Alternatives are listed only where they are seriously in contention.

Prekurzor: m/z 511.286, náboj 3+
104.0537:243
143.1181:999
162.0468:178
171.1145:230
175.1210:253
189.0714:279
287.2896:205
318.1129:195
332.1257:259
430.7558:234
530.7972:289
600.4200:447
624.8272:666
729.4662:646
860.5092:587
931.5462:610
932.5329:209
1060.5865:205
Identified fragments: 175.1210 (y1), 600.4200 (y5), 729.4662 (y6), 860.5092 (y7), 430.7558 (y7++), 931.5462 (y8), 1060.5865 (y9), 530.7972 (y9++), 624.8272 (y11++), 171.1145 (b2), 143.1181 (a2), 189.0714 (int GM), 318.1129 (int GME), 104.0537 (M immonium)
Potential peptides: {"GLIGMEAMEALLKR": 0.99}
Modifications: none
Calculated mass: 1530.8262 Da
Matched intensity: 87%
Bond coverage: 8 of 13
Measured neutral mass: 1530.836 Da
Specificity: one end was not made by the enzyme
Order taken from the database: G1-L2, G4-M5, A10-K13

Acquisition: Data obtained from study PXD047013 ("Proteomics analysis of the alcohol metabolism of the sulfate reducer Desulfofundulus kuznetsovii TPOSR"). The biological material was derived from Desulfofundulus sp. TPOSR. Conditions of this sample: strain: TPOSR (DSM 110707); genome: GCF_011393055.1; material: cells; treatment: lactate (20 mM) as electron donor; time: mid-exponential phase. Protease for the digest: trypsin. Mass spectrometer Orbitrap Exploris 480, fragmentation HCD.